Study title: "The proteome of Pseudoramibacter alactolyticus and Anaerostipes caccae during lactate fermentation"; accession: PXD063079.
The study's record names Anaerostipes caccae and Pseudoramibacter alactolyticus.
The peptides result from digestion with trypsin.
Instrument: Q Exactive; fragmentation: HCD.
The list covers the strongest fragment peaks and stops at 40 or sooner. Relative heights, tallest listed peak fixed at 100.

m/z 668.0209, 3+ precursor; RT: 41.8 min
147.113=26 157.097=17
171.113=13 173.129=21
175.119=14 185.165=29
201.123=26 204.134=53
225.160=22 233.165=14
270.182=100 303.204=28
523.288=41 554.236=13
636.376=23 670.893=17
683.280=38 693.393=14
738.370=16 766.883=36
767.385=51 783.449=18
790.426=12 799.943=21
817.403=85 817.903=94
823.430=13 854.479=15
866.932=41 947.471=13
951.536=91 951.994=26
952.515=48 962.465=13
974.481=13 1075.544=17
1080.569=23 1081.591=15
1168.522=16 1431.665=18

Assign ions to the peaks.
147.113 -> y1; 204.134 -> y2; 303.204 -> y3; 523.288 -> y5; 636.376 -> y6; 783.449 -> y7; 854.479 -> y8; 951.536 -> y9; 1080.569 -> y10; 738.370 -> y15^2; 766.883 -> y16^2; 817.403 -> y17^2; 866.932 -> y18^2; 951.994 -> y20^2; 157.097 -> b2; 270.182 -> b3; 171.113 -> int GL; 173.129 -> int VT-CO; 201.123 -> int VT; 767.385 -> y16^2 isotope; 817.903 -> y17^2 isotope

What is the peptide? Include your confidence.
{"VGLVTGGGSGHEPAFLGYVGK": "near certain, 99%"}

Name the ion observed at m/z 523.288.
Ion: y5. m/z: 523.288. Corresponds to the last 5 residues (GYVGK), charge 1+.

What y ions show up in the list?
y1, y2, y3, y5, y6, y7, y8, y9, y10, y15, y16, y17, y18 and y20.